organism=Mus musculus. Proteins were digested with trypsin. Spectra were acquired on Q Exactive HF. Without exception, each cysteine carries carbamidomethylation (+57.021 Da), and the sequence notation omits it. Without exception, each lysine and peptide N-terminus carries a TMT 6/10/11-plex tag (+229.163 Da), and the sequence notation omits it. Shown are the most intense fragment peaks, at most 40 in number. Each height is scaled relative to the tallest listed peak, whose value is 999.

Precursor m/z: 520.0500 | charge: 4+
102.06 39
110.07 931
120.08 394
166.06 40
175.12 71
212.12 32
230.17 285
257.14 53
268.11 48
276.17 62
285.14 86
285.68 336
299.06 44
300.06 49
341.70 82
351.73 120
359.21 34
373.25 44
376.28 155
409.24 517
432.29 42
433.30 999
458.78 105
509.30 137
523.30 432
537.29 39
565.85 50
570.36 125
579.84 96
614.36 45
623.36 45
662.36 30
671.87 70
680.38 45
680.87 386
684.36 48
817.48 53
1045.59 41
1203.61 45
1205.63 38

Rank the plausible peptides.
KDDVELSDFHGK
Conf.: probable, 90%
Close rivals: none close

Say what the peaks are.
immonium E (102.06); immonium H (110.07); immonium F (120.08); whole tag (230.17); internal FH-CO (257.14); internal FH (285.14); y3^2+ (285.68); b2^2+ (351.73); y4^2+ (359.21); y1 (376.28); b3^2+ (409.24); y2 (433.30); b4^2+ (458.78); b5^2+ (523.30); y3 (570.36); b6^2+ (579.84); b7-H2O^2+ (614.36); b7^2+ (623.36); b8-H2O^2+ (671.87); b8^2+ (680.87); b3 (817.48); b5 (1045.59)

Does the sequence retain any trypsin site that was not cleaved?
The chain stayed uncut after K1, which makes 1.